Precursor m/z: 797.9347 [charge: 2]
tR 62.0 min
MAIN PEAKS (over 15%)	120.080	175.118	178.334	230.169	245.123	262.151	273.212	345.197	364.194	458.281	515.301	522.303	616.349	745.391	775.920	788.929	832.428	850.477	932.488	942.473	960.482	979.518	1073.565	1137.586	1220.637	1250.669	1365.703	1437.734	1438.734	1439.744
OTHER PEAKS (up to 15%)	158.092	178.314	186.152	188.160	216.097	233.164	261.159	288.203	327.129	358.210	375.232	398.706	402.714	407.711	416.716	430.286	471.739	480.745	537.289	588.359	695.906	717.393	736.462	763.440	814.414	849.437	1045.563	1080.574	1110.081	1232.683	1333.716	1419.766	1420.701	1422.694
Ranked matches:
* [TMT6plex]-DLGTESQIFISR (99%)
Modified residues: a TMT 6/10/11-plex tag on the N-terminus; Calculated mass: 1593.8565 Da; Precursor error: -1.1 ppm; Explained intensity: 70%; Backbone bonds with an ion: 11 of 11
What each peak is:
immonium F	120.080
y1-NH3	158.092
y1	175.118
SQ internal	216.097
whole tag	230.169
IF-CO internal	233.164
y2-NH3	245.123
IF internal	261.159
y2	262.151
b1	345.197
y3-NH3	358.210
y3	375.232
a2	430.286
b2	458.281
b3	515.301
y4	522.303
a4	588.359
b4	616.349
a5	717.393
b5	745.391
y6	763.440
parent-H2O++	788.929
b6-H2O	814.414
b6	832.428
y7	850.477
a7	932.488
b7-H2O	942.473
b7	960.482
y8	979.518
b8	1073.565
y9	1080.574
y10	1137.586
b9	1220.637
y11	1250.669
b10	1333.716

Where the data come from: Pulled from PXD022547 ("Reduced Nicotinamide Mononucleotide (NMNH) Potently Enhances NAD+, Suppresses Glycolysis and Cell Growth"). The sample material stems from Homo sapiens. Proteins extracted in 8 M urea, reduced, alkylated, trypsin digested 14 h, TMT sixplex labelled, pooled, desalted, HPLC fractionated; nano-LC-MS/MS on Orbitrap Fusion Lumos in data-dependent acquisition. Experimental condition: material: cultured cells. Proteins were digested with trypsin. Tandem mass spectra were obtained on Orbitrap Fusion Lumos by means of HCD fragmentation.